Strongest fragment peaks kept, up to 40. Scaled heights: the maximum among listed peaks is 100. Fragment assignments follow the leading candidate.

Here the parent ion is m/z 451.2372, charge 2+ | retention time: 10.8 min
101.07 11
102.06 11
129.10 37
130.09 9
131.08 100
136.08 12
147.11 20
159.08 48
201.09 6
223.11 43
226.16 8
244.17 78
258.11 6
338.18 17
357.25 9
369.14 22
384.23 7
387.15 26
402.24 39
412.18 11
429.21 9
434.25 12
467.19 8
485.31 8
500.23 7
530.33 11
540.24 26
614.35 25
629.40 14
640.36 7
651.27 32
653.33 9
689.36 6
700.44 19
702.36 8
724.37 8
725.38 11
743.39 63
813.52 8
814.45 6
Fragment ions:
mz,ion
101.07,imm. Q
102.06,imm. E
129.10,y1-H2O
130.09,y1-NH3
131.08,a2
147.11,y1
159.08,b2
201.09,internal AE
226.16,y2-H2O
244.17,y2
258.11,internal EQ
357.25,y3
369.14,internal EEQ-H2O
387.15,internal EEQ
485.31,y4
500.23,internal EEQI
614.35,y5
725.38,y6-H2O
743.39,y6
Best hit: SAEEQIPK (confidence 99%)
Formula: C38H64N10O15
Bonds covered: 6 of 7
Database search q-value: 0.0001
Organism: Methanococcus maripaludis
Neutral mass: 900.460 Da

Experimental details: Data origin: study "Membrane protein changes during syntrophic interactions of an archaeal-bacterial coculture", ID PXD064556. Organisms in this study: Nitratidesulfovibrio vulgaris str. Hildenborough and Methanococcus maripaludis S2. Recorded for this sample: treatment: monoculture; material: whole cells; medium: CCMA medium, anaerobic, 37 °C; time: stationary phase. Digestion protease: trypsin. Data were collected with HCD fragmentation on Orbitrap Exploris 480.